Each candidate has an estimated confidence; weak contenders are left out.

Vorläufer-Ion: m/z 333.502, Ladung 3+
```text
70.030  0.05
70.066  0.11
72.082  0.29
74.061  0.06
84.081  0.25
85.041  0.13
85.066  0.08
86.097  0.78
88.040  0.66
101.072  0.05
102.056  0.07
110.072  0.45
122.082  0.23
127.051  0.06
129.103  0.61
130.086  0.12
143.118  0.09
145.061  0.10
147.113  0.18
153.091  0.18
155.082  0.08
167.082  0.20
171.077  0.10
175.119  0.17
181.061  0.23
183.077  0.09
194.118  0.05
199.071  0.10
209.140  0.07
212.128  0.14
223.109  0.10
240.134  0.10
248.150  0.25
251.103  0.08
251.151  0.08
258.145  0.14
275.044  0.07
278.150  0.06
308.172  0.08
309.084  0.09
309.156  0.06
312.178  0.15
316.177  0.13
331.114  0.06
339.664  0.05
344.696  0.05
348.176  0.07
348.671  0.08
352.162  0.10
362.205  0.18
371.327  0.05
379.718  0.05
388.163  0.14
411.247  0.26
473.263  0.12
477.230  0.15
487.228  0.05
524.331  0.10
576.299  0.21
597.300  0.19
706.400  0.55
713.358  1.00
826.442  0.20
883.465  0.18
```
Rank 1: DGIHVDSQK
Estimated probability: 99%
Elemental formula: C41H67N13O16
Calculated monoisotopic mass: 997.4829 Da
Explained intensity: 55%
Bond coverage: 7 of 8
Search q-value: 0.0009
Taxon: Homo sapiens
Peak labels:
147.113 → y1
74.061 → y1++
362.205 → y3
477.230 → y4
576.299 → y5
713.358 → y6
826.442 → y7
883.465 → y8
129.103 → y1-H2O
130.086 → y1-NH3
348.176 → y6-H2O++
348.671 → y6-NH3++
88.040 → a1
145.061 → a2
258.145 → a3
251.151 → int IH
308.172 → int GIH
352.162 → int HVD
72.082 → imm. V
84.081 → imm. K-NH3
86.097 → imm. L/I
101.072 → imm. Q
110.072 → imm. H

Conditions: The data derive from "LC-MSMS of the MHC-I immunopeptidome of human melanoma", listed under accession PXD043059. The sample under study is from Homo sapiens. Tissue or cell lysis in CHAPS buffer, MHC I immunoprecipitation with W6/32 antibody beads, acid elution, C18 stage-tip peptide isolation; nanoLC-MS/MS on Orbitrap (Q Exactive HF / HF-X), positive mode, data-dependent acquisition. The sample: extract: MHC class I immunoprecipitated peptides. The peptides under study were measured in the absence of a protease digestion step.